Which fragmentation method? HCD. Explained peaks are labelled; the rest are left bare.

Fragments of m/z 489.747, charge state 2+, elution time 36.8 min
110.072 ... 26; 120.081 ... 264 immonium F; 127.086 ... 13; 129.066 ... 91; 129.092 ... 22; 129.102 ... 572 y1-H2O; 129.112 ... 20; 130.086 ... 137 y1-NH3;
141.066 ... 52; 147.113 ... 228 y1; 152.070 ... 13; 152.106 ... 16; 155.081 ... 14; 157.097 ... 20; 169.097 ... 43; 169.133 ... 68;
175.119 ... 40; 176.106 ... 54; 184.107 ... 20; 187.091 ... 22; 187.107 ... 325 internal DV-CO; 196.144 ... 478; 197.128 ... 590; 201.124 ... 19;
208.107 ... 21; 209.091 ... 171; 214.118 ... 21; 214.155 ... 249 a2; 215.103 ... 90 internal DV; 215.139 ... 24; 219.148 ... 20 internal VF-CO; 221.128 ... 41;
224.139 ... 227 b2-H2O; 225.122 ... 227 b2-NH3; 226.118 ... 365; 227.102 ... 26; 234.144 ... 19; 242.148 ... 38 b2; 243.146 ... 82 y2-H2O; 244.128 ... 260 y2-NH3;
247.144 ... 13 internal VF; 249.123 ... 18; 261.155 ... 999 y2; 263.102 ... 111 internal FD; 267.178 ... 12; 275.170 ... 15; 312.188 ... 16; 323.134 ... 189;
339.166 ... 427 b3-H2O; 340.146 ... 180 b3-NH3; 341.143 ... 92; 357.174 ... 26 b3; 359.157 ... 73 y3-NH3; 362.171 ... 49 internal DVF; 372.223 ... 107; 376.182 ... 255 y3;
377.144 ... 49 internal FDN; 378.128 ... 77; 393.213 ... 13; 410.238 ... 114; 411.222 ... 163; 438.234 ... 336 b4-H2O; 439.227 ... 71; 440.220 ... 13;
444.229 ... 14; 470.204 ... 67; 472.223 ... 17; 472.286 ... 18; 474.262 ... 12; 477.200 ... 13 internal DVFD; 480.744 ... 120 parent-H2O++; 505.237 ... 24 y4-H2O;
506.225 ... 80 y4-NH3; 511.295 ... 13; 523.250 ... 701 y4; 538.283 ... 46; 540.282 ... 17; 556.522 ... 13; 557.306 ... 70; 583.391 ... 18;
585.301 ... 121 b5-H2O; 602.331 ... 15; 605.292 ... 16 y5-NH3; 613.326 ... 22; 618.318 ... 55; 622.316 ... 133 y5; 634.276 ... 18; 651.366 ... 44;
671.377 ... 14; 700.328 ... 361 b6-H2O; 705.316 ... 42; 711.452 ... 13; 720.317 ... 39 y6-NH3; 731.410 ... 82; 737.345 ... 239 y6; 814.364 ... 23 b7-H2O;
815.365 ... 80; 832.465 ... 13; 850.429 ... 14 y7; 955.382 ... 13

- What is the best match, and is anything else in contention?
  QLDVFDNK
ID confidence: 99%
Next best: none close

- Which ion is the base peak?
  The ion y2 accounts for m/z 261.155: the last 2 residues (NK), charge 1+.

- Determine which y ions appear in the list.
  y1, y2, y3, y4, y5, y6 and y7.